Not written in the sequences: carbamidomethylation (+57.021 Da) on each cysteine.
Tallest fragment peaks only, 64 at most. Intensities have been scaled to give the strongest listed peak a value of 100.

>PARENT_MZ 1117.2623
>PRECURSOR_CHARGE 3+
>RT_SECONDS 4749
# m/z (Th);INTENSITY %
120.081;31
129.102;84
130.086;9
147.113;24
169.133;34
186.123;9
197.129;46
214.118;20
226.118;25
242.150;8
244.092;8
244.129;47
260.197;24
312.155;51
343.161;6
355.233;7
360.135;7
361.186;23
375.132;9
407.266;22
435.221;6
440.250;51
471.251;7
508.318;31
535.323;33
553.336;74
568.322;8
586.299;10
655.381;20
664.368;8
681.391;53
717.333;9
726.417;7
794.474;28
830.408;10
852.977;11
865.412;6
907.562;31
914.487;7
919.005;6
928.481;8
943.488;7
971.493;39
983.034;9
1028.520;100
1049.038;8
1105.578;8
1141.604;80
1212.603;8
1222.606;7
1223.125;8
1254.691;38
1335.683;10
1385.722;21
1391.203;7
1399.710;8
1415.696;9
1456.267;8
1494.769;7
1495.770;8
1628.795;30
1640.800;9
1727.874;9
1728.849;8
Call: (+26)-VADKIQLINNMLDKVNEMIIGGGMAFTFLK
Confidence: strong
Also possible: n/a
Mods: an acetaldehyde adduct on the N-terminus
Monoisotopic mass: 3348.7648 Da
Error: +0.1 ppm
Measured neutral mass: 3348.765 Da
Residues whose order the peaks leave open: V1-A2, M11-D13, N16-E17, G23-M24
Annotated peaks: 1028.520 y10+ | 129.102 y1-H2O+ | 1141.604 y11+ | 553.336 b5+ | 681.391 b6+ | 440.250 b4+ | 312.155 b3+ | 244.129 int DK | 197.129 b2+ | 971.493 y9+ | 1254.691 y12+ | 169.133 a2+ | 535.323 b5-H2O+ | 508.318 y4+ | 907.562 b8+ | 120.081 immonium F | 1628.795 y15+ | 794.474 b7+ | 147.113 y1+ | 260.197 y2+ | 407.266 y3+ | 1385.722 y13+ | 655.381 y5+ | 214.118 int VN | 852.977 b15-NH3++ | 130.086 y1-NH3+ | 186.123 int VN-CO | 1727.874 y16+ | 375.132 int NEM | 983.034 b17++ | 664.368 b6-NH3+ | 242.150 int IQ | 928.481 y17++ | 244.092 int NE | 568.322 b10++ | 914.487 y8+ | 726.417 y6+ | 360.135 int NNM | 355.233 int IQL | 343.161 int VNE

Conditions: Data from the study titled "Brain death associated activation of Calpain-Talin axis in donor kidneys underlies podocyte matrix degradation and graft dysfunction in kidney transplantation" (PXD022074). Sampled organism(s): Homo sapiens. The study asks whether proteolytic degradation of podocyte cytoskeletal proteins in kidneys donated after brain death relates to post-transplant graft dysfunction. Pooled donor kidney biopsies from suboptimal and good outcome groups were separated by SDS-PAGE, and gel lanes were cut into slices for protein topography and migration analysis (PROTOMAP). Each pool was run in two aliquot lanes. Conditions of this sample: run type: fraction series; material: kidney cortex biopsy, pooled; fraction: gel slice 15. The protease used was trypsin. The experiment used Q Exactive HF as its mass spectrometer.